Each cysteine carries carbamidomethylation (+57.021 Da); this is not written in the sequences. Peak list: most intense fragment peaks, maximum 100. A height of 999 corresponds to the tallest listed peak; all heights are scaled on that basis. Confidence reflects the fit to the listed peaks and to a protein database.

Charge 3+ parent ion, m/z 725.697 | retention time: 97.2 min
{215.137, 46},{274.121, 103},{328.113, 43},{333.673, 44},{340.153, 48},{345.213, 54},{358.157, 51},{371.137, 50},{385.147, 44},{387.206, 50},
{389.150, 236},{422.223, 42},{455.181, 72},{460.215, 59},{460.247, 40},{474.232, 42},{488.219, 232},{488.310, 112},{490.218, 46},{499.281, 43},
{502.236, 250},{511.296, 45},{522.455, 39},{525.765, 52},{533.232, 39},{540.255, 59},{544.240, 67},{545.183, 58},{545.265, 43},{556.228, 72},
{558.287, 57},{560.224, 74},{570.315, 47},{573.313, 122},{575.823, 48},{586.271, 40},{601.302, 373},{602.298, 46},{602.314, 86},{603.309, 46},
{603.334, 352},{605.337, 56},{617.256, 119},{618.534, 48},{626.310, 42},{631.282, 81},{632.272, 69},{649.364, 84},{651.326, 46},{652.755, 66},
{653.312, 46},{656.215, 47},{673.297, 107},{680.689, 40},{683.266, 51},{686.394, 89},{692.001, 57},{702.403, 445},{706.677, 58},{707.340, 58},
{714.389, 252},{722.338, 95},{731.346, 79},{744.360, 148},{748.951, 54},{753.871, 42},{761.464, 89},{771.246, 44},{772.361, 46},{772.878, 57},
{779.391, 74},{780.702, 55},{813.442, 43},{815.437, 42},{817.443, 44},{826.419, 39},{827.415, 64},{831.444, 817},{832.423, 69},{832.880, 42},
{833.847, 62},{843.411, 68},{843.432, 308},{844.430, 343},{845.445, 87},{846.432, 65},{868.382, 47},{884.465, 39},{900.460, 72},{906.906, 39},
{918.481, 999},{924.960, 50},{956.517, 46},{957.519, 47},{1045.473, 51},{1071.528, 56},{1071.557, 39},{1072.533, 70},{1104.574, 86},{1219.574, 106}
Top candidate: VIDCLIEIDWSEVDELVK
ID confidence: 0.99
Mods: only the fixed ones
Calculated monoisotopic mass: 2174.0817 Da
Matched intensity: 58%
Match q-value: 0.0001
Residues the ladder does not order: V1-C4, E15-K18
Peak labels:
m/z 488.310: y4
m/z 603.334: y5
m/z 702.403: y6
m/z 831.444: y7
m/z 918.481: y8
m/z 1104.574: y9
m/z 1219.574: y10
m/z 731.346: y12++
m/z 844.430: y14++
m/z 488.219: b4
m/z 601.302: b5
m/z 714.389: b6
m/z 843.432: b7
m/z 956.517: b8
m/z 1071.528: b9
m/z 813.442: y7-H2O
m/z 900.460: y8-H2O
m/z 779.391: y13-NH3++
m/z 686.394: a6
m/z 815.437: a7
m/z 274.121: int CL
m/z 387.206: int CLI
m/z 389.150: int IDC
m/z 502.236: int IDCL
m/z 544.240: int EIDW
m/z 957.519: b8 isotope
m/z 1072.533: b9 isotope

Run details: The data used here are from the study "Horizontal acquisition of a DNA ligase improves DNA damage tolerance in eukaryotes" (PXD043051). The sample under study is from Adineta vaga. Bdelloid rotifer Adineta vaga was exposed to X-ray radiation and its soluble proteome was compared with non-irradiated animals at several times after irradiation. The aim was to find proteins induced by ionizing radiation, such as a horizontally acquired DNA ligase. Sample details: material: whole animal soluble protein extract. The protease used was trypsin. Spectrometer: timsTOF Pro.